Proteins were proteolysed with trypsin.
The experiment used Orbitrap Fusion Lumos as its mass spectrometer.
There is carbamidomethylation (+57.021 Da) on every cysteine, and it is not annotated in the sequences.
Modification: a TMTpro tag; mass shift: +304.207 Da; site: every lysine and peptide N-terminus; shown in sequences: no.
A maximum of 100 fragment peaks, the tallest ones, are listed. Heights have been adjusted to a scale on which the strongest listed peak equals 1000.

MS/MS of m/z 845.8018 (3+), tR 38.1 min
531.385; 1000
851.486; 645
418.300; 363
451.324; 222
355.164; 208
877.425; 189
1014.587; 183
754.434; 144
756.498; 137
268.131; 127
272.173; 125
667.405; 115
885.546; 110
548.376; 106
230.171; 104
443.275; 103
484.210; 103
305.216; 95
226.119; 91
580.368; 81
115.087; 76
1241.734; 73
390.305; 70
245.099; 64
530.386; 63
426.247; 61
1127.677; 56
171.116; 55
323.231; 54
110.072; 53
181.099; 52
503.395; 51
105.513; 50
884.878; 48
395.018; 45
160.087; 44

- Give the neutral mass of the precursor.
  The m/z less the proton mass (1.00728), all multiplied by 3, is 2534.384 Da.

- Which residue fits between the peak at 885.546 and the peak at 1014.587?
  The match is glutamate (E): gap 129.041, residue mass 129.043.

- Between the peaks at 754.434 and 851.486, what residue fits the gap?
  Subtraction gives 97.052, which matches the residue mass of proline (P) (97.053).

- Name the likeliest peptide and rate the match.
  - IIPQEELNSPTSAPSSEK (prob. 0.99)

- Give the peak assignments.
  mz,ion
451.324,y1
580.368,y2
667.405,y3
754.434,y4
851.486,y5
426.247,y5++
418.300,b1
531.385,b2
756.498,b4
885.546,b5
1014.587,b6
1127.677,b7
390.305,a1
503.395,a2
226.119,internal PQ
355.164,internal PQE
484.210,internal PQEE
305.216,cleaved tag

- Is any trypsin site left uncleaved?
  Zero missed sites.